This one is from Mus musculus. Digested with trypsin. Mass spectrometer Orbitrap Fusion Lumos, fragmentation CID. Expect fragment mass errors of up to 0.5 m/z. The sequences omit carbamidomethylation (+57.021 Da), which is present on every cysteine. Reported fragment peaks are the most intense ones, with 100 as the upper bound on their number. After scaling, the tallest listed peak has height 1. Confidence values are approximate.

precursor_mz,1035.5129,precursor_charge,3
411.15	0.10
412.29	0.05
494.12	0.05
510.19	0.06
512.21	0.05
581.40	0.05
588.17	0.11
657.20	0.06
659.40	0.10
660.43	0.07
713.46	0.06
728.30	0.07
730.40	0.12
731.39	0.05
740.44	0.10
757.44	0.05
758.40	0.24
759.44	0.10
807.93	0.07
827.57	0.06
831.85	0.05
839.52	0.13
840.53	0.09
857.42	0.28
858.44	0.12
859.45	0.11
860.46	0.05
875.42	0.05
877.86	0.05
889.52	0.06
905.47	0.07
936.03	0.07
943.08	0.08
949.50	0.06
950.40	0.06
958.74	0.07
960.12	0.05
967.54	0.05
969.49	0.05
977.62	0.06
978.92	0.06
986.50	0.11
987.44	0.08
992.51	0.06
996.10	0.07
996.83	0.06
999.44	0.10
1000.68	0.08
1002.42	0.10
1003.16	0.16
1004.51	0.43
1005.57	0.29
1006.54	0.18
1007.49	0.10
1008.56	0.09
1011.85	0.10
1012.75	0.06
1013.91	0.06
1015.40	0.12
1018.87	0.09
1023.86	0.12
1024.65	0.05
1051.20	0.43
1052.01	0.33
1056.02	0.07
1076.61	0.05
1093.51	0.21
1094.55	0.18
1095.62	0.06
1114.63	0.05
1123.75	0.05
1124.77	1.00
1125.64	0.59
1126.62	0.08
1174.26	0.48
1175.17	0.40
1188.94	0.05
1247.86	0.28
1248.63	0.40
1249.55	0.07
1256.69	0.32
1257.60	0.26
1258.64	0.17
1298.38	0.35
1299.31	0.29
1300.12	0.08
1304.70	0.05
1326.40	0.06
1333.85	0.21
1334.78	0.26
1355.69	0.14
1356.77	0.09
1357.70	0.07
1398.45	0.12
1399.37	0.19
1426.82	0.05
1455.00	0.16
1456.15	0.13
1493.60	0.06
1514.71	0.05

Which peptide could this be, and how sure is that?
VPLEATFVFPMDEDSAVYSFEALVDGKK (99%)

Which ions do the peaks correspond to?
510.19 -> b5, 659.40 -> y6, 730.40 -> y7, 731.39 -> y7 M+1, 740.44 -> b7-H2O, 757.44 -> y14²⁺, 758.40 -> b7, 759.44 -> b7 M+1, 857.42 -> b8, 858.44 -> b8 M+1, 859.45 -> y8, 860.46 -> y8 M+1, 875.42 -> b16²⁺, 986.50 -> b9-H2O, 987.44 -> b9-H2O M+1, 1002.42 -> y18²⁺, 1004.51 -> b9, 1005.57 -> b9 M+1, 1051.20 -> y19²⁺, 1093.51 -> y10, 1094.55 -> y10 M+1, 1124.77 -> y20²⁺, 1174.26 -> y21²⁺, 1247.86 -> y22²⁺, 1256.69 -> y11, 1257.60 -> y11 M+1, 1298.38 -> y23²⁺, 1333.85 -> y24²⁺, 1355.69 -> y12, 1356.77 -> y12 M+1, 1398.45 -> y25²⁺, 1426.82 -> y13, 1455.00 -> y26²⁺